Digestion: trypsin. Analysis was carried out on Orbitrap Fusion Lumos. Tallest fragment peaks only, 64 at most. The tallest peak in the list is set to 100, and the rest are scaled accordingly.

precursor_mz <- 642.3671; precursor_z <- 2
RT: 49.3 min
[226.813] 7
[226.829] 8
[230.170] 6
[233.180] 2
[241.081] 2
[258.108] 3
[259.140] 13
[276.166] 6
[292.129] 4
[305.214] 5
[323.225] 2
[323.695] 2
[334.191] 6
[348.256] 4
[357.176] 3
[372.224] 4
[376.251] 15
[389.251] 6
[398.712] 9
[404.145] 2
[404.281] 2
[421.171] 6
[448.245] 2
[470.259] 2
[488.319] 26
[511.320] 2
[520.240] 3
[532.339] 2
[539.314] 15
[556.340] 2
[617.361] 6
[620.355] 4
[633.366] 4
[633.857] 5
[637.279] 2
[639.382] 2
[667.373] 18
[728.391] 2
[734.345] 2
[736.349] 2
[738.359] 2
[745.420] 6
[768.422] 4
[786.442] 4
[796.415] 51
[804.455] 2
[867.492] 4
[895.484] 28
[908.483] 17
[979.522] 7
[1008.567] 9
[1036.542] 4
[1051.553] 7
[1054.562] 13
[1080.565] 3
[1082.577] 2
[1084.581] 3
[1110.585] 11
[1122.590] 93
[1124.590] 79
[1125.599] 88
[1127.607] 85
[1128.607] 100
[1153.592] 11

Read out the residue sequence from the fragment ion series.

The neutral mass of the precursor (m/z 642.3671, 2+) is 1282.720 Da.

y-ion ladder, read starting at the C-terminus, from H2O plus a proton (19.018):
y2 276.166: +257.148 = possibly R + T (order not shown)
y3 389.251: +113.085 = L/I
y4 488.319: +99.068 = V
y5 617.361: +129.042 = E
y6 745.420: +128.059 = Q
y7 908.483: +163.063 = Y
Difference between MH+ and the last y ion: 375.24 = A with the terminal +304.21

b series, N-terminal residue first, counted from a proton (1.007):
b1 376.251: +375.244 = A with the terminal +304.21
b2 539.314: +163.063 = Y
b3 667.373: +128.059 = Q
b4 796.415: +129.042 = E
b5 895.484: +99.069 = V
b6 1008.567: +113.083 = L/I
Last b ion to whole peptide (MH+, less water): 257.15 = possibly R + T (order not shown)

That gives [TMTpro]-AYQEVL<257.148>; these steps do not settle the rest. Read L as L or I.

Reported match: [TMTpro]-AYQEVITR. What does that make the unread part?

The gap of 257.148 is TR, calculated 257.149.
Calculated mass 1282.721 Da; observed 1282.720 Da.

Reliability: firm, 99%
Explained peaks:
ion	m/z
y2	276.166
y3	389.251
y4	488.319
y5	617.361
y6	745.420
y7	908.483
b1	376.251
b2	539.314
b3	667.373
b4	796.415
b5	895.484
b6	1008.567
y2-NH3	259.140
y3-NH3	372.224
y6-NH3	728.391
a1	348.256
a2	511.320
a3	639.382
a4	768.422
a5	867.492
precursor-H2O(2+)	633.366
precursor-NH3(2+)	633.857
internal QEV	357.176
internal YQE	421.171
internal QEVI	470.259
internal YQEV	520.240
intact tag	305.214